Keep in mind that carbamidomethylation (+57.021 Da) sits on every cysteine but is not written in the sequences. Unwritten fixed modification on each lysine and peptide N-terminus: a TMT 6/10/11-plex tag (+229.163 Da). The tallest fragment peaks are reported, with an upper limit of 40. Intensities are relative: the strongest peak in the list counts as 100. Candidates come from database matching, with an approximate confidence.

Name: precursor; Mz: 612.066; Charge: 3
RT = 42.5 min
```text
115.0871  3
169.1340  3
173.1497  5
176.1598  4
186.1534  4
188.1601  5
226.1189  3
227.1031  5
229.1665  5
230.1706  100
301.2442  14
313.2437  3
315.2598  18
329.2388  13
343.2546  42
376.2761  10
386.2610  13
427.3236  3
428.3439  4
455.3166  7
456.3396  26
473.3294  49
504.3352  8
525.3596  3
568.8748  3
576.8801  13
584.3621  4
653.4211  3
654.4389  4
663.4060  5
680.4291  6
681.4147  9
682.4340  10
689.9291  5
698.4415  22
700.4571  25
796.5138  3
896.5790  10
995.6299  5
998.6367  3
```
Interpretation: LLPEPKPQPK, high
Formula: C78[13C]12H151N16[15N]3O20
Explained intensity: 71%
Cleavages seen: 6 of 9
Protein: Titin (Ttn, A2ASS6)
Neutral mass: 1833.176 Da
Stretches of unproven order: P3-E4, P5-K6, P7-Q8
Interpreted peaks: 226.1189 (PQ internal); 227.1031 (PE internal); 230.1706 (cleaved tag); 315.2598 (a1); 343.2546 (b1); 376.2761 (y1); 428.3439 (a2); 455.3166 (y2-H2O); 456.3396 (b2); 473.3294 (y2); 568.8748 (b6^2); 576.8801 (y6^2); 584.3621 (y3-NH3); 654.4389 (a4); 680.4291 (y4-H2O); 681.4147 (y4-NH3); 682.4340 (b4); 689.9291 (y8^2); 698.4415 (y4)

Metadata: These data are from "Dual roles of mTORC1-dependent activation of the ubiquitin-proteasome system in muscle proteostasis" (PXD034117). Material from Mus musculus was analysed. Recorded for this sample: material: skeletal muscle. Peptides were generated by digestion with trypsin. Instrument for these spectra: Q Exactive HF.